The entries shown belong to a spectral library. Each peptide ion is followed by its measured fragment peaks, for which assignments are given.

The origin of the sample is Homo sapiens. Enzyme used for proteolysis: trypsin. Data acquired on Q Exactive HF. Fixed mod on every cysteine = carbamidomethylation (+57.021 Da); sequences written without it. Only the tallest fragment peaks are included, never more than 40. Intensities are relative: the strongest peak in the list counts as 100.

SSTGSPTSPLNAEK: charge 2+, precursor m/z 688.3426
147.112 20 y1+
171.112 7
175.119 36
213.087 11
215.139 7
228.097 7 internal STG-H2O
244.165 6
246.107 6 internal STG
246.155 49
249.160 6
253.075 7
258.108 18 b3-H2O+
258.143 6 y2-H2O+
281.069 39
290.080 12
297.118 6
315.129 15 b4-H2O+
380.138 20
384.151 17
402.164 7 b5-H2O+
414.213 16
429.215 8
461.230 13 y4+
472.325 14
572.353 5
573.356 36
644.368 7
671.371 61 y6+
758.407 26 y7+
768.420 15
859.456 17 y8+
865.474 14
883.349 12
956.504 100 y9+
971.431 7
972.436 12
996.427 6
1043.529 13 y10+
1085.516 7
1100.553 18 y11+
Confidence: 99%

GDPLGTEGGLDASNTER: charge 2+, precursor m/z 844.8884
147.112 19
157.096 7
175.053 42
175.119 26 y1+
177.049 19
183.148 18
234.143 22
235.108 7
270.107 16 b3+
272.171 96
288.138 54
290.134 47
303.996 12
321.175 52
342.128 13
374.203 8
392.213 43
451.198 21
452.205 35
453.200 57
472.272 6
522.234 6
523.241 17 b6-H2O+
524.238 36
555.277 28
557.283 34
668.355 15
670.360 20
677.315 14 y6+
801.408 100
826.395 7
827.387 33
962.444 8 y9+
1019.479 43 y10+
1148.507 20 y11+
1183.486 14
1184.493 21
1249.548 7 y12+
1306.597 35 y13+
1307.580 18
Confidence: 99%